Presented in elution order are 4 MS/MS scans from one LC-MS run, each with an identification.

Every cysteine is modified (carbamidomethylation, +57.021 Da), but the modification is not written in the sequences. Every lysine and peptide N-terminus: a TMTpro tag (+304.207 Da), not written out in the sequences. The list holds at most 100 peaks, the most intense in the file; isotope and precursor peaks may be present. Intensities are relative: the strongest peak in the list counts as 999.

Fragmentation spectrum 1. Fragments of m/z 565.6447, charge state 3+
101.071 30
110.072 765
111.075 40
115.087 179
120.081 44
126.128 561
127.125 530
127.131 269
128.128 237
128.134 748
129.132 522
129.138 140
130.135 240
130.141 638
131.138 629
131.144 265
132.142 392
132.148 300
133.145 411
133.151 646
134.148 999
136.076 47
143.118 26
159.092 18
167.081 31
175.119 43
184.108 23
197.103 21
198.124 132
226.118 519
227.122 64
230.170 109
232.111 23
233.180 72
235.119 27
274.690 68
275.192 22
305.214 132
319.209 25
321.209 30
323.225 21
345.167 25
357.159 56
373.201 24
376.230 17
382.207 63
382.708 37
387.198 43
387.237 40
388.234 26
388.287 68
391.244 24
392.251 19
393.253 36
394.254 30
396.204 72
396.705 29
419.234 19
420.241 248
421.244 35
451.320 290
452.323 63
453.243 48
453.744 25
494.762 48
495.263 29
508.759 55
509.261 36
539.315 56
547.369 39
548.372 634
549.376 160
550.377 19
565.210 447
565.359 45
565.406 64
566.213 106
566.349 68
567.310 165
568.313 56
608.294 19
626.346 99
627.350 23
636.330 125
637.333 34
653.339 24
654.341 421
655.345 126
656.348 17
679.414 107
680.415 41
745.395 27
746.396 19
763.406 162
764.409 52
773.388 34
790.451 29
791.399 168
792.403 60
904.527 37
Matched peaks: 134.15 [tag reporter]; 110.07 [immonium H]; 128.13 [tag reporter]; 133.15 [tag reporter]; 130.14 [tag reporter]; 548.37 [y2]; 131.14 [tag reporter]; 126.13 [tag reporter]; 127.13 [tag reporter]; 129.13 [tag reporter]; 226.12 [internal PQ]; 654.34 [b3]; 133.15 [tag reporter]; 132.14 [tag reporter]; 132.15 [tag reporter]; 451.32 [y1]; 127.13 [tag reporter]; 131.14 [tag reporter]; 420.24 [b1]; 130.14 [tag reporter]; 128.13 [tag reporter]; 791.40 [b4]; 567.31 [b2]; 763.41 [a4]; 549.38 [y2 iso1]; 129.14 [tag reporter]; 198.12 [internal PQ-CO]; 305.21 [intact tag]; 655.35 [b3 iso1]; 636.33 [b3-H2O]; 679.41 [y3]; 626.35 [a3]; 396.20 [b4 2+]; 274.69 [y2 2+]; 227.12 [internal PQ iso1]; 452.32 [y1 iso1]; 792.40 [b4 iso1]; 357.16 [internal PQM]; 539.32 [a2]; 568.31 [b2 iso1]; 508.76 [b6 2+]; 764.41 [a4 iso1]; 120.08 [immonium F]; 387.20 [b4-H2O 2+]; 680.42 [y3 iso1]; 111.08 [immonium H iso1]; 904.53 [y5]; 509.26 [b6 2+ iso1]; 421.24 [b1 iso1]; 773.39 [b4-H2O]; 637.33 [b3-H2O iso1]; 101.07 [immonium Q]; 790.45 [y4-NH3]; 396.71 [b4 2+ iso1]; 235.12 [internal HP]; 627.35 [a3 iso1]; 275.19 [y2 2+ iso1]; 550.38 [y2 iso2]; 656.35 [b3 iso2]
Top candidate: DFSHPQMPK (very strong, 99%)

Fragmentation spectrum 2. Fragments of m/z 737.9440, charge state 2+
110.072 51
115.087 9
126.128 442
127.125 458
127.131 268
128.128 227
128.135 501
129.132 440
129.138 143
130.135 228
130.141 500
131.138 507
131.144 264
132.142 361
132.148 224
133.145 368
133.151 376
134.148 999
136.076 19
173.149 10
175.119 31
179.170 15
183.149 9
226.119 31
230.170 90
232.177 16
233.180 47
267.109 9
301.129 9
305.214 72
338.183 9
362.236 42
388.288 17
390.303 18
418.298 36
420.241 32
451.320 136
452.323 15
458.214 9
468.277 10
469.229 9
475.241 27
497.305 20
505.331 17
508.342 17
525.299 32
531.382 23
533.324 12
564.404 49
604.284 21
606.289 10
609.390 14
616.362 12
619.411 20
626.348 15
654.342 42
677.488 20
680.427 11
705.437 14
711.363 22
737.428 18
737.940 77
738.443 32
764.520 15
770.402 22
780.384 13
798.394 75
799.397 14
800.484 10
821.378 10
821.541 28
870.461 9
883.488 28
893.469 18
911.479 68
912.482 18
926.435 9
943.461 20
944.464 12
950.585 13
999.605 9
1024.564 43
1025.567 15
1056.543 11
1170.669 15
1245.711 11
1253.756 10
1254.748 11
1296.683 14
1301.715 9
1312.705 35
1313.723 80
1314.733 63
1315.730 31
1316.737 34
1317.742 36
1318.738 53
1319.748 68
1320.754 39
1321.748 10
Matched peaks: 134.15 [tag reporter]; 131.14 [tag reporter]; 128.14 [tag reporter]; 130.14 [tag reporter]; 127.13 [tag reporter]; 126.13 [tag reporter]; 129.13 [tag reporter]; 133.15 [tag reporter]; 133.15 [tag reporter]; 132.14 [tag reporter]; 127.13 [tag reporter]; 131.14 [tag reporter]; 130.14 [tag reporter]; 128.13 [tag reporter]; 132.15 [tag reporter]; 129.14 [tag reporter]; 451.32 [y1]; 737.94 [precursor 2+]; 798.39 [b5]; 305.21 [intact tag]; 911.48 [b6]; 564.40 [y2]; 1024.56 [b7]; 362.24 [b1]; 654.34 [b3]; 525.30 [b2]; 738.44 [precursor 2+ iso1]; 821.54 [y5]; 883.49 [a6]; 711.36 [b4]; 770.40 [a5]; 497.31 [a2]; 677.49 [y3]; 136.08 [immonium Y]; 912.48 [b6 iso1]; 893.47 [b6-H2O]; 626.35 [a3]; 1025.57 [b7 iso1]; 452.32 [y1 iso1]; 764.52 [y4]; 799.40 [b5 iso1]; 780.38 [b5-H2O]; 950.59 [y6]
Top candidate: GYEGSLIK (very strong, 99%)

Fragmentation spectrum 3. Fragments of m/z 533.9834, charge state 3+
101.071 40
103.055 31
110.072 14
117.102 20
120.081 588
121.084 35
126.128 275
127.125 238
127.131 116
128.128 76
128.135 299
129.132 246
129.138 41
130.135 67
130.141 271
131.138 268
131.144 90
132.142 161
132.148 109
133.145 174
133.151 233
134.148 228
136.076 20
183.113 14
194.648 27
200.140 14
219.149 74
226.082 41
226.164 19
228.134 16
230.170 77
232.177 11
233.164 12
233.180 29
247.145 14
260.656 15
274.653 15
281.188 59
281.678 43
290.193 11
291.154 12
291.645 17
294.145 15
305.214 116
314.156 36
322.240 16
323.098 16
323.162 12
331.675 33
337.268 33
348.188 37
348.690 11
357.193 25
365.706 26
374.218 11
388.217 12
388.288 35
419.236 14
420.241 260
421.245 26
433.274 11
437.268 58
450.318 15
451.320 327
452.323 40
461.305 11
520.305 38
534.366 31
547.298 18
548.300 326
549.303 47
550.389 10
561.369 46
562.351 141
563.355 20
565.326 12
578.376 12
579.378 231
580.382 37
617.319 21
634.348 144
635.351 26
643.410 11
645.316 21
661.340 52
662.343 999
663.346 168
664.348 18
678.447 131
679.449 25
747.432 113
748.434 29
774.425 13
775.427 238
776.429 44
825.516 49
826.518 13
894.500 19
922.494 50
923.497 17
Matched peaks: 662.34 [b3]; 120.08 [immonium F]; 451.32 [y1]; 548.30 [b2]; 128.14 [tag reporter]; 126.13 [tag reporter]; 130.14 [tag reporter]; 131.14 [tag reporter]; 420.24 [b1]; 129.13 [tag reporter]; 775.43 [b4]; 127.13 [tag reporter]; 133.15 [tag reporter]; 579.38 [y2]; 134.15 [tag reporter]; 133.15 [tag reporter]; 663.35 [b3 iso1]; 132.14 [tag reporter]; 634.35 [a3]; 562.35 [y2-NH3]; 678.45 [y3]; 305.21 [intact tag]; 127.13 [tag reporter]; 747.43 [a4]; 132.15 [tag reporter]; 131.14 [tag reporter]; 128.13 [tag reporter]; 219.15 [internal FV-CO]; 130.14 [tag reporter]; 922.49 [b5]; 825.52 [y4]; 549.30 [b2 iso1]; 561.37 [y2-H2O]; 776.43 [b4 iso1]; 281.68 [y2-NH3 2+]; 129.14 [tag reporter]; 101.07 [immonium Q]; 452.32 [y1 iso1]; 520.31 [a2]; 580.38 [y2 iso1]; 121.08 [immonium F iso1]; 748.43 [a4 iso1]; 421.25 [b1 iso1]; 635.35 [a3 iso1]; 679.45 [y3 iso1]; 645.32 [b3-NH3]; 563.36 [y2-NH3 iso1]; 894.50 [a5]; 226.16 [y1 2+]; 664.35 [b3 iso2]; 923.50 [b5 iso1]; 228.13 [internal NI]; 200.14 [internal NI-CO]; 247.15 [internal FV]; 826.52 [y4 iso1]; 290.19 [y2 2+]
Top candidate: DQNIFVQK (very strong, 99%)

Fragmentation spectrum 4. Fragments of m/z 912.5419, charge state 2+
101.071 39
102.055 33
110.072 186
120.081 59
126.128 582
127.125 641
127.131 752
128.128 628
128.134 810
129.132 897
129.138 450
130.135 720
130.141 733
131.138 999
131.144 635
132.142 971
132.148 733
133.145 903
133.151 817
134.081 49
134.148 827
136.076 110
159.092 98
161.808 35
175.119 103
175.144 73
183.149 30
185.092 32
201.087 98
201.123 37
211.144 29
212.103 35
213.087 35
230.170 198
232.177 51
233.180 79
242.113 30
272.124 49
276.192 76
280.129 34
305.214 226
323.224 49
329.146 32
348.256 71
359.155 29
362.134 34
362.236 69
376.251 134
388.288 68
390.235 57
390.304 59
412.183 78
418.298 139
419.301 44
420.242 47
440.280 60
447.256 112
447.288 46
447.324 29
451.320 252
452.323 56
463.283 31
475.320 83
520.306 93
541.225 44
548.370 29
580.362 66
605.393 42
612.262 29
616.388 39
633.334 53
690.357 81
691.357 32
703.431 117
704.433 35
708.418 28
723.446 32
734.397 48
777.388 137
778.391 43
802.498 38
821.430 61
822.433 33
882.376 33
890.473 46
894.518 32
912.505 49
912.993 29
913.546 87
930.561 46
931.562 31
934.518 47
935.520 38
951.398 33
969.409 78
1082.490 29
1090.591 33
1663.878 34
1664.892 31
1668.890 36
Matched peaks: 131.14 [tag reporter]; 132.14 [tag reporter]; 133.15 [tag reporter]; 129.13 [tag reporter]; 134.15 [tag reporter]; 133.15 [tag reporter]; 128.13 [tag reporter]; 127.13 [tag reporter]; 130.14 [tag reporter]; 132.15 [tag reporter]; 130.14 [tag reporter]; 127.13 [tag reporter]; 131.14 [tag reporter]; 128.13 [tag reporter]; 126.13 [tag reporter]; 129.14 [tag reporter]; 451.32 [y1]; 305.21 [intact tag]; 703.43 [b4]; 475.32 [b2]; 362.24 [b1]; 580.36 [y2]; 452.32 [y1 iso1]; 930.56 [b6]; 101.07 [immonium Q]; 802.50 [b5]; 704.43 [b4 iso1]; 102.06 [immonium E]; 894.52 [y5]; 931.56 [b6 iso1]; 447.32 [a2]; 708.42 [y3]
Top candidate: GILDVQSVQEK (very strong, 99%)

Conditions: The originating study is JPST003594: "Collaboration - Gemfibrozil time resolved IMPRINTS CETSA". The specimen is from Homo sapiens. Experimental condition: strain: PC3; fraction: 12. Proteolytic enzyme: trypsin. Measured on Q Exactive (HCD).